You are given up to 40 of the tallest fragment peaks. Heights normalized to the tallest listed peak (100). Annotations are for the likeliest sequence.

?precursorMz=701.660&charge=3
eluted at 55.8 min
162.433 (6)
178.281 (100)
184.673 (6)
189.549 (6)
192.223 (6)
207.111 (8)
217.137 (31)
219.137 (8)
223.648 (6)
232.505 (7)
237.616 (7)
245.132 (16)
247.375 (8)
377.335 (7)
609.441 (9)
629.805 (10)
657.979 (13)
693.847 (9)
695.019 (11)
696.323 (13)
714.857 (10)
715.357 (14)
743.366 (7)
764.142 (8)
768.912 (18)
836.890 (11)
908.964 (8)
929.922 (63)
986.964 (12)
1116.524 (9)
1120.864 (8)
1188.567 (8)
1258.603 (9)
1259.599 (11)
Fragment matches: 1116.524 [y9]; 1258.603 [y11 +AA]; 629.805 [y11 2+]; 714.857 [y13 2+ +AV]; 836.890 [y15 2+ +DE]; 929.922 [y17 2+ +GE]; 657.979 [y18 3+ +L]; 245.132 [b2 +ML]; 217.137 [a2]; 715.357 [y13 2+ isotope]; 1259.599 [y11 isotope]
Matches:
#1 MLGEDEAVAAAVNEHYMPR (confidence 90%)
Molecular formula: C89H139N25O30S2
Cleavages seen: 6 of 18
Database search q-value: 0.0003
From protein: Glycine--tRNA ligase beta subunit (glyS, P54381)
Residues: 419-437
Precursor neutral mass: 2101.958 Da

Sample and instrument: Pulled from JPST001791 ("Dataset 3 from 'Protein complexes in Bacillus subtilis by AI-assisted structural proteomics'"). Sample organism: Bacillus subtilis subsp. subtilis str. 168. Proteins were subjected to digestion with trypsin. These spectra were measured on Orbitrap Fusion Lumos.